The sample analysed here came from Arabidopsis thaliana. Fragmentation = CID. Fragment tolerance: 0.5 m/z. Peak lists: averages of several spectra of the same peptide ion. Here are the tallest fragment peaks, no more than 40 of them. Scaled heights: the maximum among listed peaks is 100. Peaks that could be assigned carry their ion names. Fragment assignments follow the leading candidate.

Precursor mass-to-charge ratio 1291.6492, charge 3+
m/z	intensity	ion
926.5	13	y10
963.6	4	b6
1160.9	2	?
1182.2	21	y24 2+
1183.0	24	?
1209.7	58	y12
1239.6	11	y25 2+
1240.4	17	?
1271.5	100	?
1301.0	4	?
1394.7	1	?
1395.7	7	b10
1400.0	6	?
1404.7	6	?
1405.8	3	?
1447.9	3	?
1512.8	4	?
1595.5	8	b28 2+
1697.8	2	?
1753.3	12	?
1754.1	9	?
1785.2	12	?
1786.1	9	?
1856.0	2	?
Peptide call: [iTRAQ8plex]-M[Oxidation]PALTEIFGDDSVLQFGGGTLGHPWGNAPGAVANR
ID confidence: 60%